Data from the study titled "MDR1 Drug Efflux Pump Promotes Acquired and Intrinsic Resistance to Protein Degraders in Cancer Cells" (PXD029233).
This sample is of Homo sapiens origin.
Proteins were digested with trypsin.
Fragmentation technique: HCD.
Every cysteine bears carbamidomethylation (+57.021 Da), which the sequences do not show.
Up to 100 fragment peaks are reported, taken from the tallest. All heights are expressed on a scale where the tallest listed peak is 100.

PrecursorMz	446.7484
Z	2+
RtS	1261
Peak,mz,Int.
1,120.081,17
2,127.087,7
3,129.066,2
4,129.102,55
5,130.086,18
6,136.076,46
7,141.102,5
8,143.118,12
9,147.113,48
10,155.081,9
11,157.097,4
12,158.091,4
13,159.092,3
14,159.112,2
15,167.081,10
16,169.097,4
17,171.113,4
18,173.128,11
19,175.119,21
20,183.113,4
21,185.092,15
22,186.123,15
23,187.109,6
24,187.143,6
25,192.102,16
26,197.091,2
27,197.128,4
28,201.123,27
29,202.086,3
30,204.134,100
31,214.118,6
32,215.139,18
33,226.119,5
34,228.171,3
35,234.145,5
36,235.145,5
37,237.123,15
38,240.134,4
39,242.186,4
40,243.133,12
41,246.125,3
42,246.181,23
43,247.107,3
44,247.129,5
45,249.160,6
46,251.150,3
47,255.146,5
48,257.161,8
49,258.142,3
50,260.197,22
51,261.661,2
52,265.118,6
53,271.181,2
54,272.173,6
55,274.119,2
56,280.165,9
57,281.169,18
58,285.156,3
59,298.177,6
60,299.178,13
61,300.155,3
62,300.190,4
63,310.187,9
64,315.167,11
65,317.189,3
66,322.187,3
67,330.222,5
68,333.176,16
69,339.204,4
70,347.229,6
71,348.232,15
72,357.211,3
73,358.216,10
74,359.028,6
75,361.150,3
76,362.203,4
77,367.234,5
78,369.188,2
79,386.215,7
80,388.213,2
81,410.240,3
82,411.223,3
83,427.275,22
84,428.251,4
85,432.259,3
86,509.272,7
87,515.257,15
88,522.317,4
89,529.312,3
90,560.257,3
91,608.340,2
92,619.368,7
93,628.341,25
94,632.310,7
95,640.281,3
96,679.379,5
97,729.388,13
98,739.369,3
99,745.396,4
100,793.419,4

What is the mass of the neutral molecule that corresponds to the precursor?
Evaluating 2 × (m/z − 1.00728) gives 891.482 Da.

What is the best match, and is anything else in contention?
VNAVFSQK, 99%

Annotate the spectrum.
147.113 (y1 +K), 362.203 (y3 +SQ), 509.272 (y4 +F), 608.340 (y5 +V), 679.379 (y6 +A), 793.419 (y7 +N), 214.118 (b2 +VN), 285.156 (b3 +A), 129.102 (y1-H2O), 130.086 (y1-NH3), 258.142 (y2-NH3), 197.091 (b2-NH3), 186.123 (a2), 257.161 (a3), 120.081 (Imm-F)

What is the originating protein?
MyoD family inhibitor domain-containing protein (MDFIC, Q9P1T7), residues 151 to 158.